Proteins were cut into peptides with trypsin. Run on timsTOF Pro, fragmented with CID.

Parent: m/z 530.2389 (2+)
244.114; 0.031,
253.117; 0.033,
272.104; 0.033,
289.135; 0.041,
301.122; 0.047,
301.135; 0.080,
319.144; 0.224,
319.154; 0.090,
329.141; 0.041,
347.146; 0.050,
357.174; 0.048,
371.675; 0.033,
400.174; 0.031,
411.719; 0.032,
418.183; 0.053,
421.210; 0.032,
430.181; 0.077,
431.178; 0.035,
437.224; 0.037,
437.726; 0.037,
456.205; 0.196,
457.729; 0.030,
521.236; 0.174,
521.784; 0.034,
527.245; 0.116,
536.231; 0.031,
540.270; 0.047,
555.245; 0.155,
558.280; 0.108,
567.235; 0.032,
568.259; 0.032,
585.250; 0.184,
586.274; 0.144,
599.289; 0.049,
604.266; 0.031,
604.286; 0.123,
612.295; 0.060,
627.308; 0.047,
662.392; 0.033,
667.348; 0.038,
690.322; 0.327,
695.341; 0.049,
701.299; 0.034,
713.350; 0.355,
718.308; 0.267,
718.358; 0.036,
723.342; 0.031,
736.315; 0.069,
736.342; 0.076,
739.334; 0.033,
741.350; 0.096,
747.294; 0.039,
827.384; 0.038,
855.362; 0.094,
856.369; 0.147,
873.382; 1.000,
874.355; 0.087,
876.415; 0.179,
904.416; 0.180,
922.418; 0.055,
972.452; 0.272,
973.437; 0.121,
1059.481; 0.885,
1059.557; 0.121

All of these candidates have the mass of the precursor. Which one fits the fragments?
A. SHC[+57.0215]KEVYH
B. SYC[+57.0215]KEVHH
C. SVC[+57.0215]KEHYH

SVC[+57.0215]KEHYH, choice C. b and y ions matched in the spectrum: 3 for A, 2 for B and 8 for C.

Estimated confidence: 0.99
Ion assignments:
y2-H2O	301.135
y2	319.144
b3	347.146
y5++	357.174
internal C[+57.0215]KE-H2O	400.174
internal C[+57.0215]KE	418.183
internal EHY	430.181
y3	456.205
precursor-H2O++	521.236
internal C[+57.0215]KEH	555.245
internal KEHY	558.280
y4-H2O	567.235
y4	585.250
b5-H2O	586.274
b5	604.286
y5-H2O	695.341
y5	713.350
b6-H2O	723.342
b6	741.350
y6-H2O	855.362
y6-NH3	856.369
y6	873.382
a7	876.415
b7	904.416
y7	972.452
precursor	1059.481